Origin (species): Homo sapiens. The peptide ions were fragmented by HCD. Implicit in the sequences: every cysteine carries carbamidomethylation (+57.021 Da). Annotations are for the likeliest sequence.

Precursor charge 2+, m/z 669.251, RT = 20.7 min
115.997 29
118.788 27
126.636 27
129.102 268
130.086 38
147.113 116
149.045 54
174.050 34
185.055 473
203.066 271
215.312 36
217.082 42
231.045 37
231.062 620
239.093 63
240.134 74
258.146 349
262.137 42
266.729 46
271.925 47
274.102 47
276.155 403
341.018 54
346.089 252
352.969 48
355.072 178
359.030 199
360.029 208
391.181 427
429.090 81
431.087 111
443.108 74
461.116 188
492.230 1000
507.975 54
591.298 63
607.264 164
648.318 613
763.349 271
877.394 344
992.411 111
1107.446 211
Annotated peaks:
129.10 y1-H2O
130.09 y1-NH3
147.11 y1
203.07 a2
217.08 internal TD
231.06 b2
258.15 y2-H2O
276.16 y2
346.09 b3
391.18 y3
443.11 b4-H2O
461.12 b4
492.23 y4
591.30 y5
648.32 y6
763.35 y7
877.39 y8
992.41 y9
1107.45 y10
Candidates:
- DDDDNDGVTDEK - 99%
Molecular formula: C50H76N14O29
Theoretical neutral mass: 1336.4903 Da
Matched intensity: 73%
Bond coverage: 10 of 11
Source protein: Thrombospondin-2 (THBS2, P35442)
Protein positions: 742-753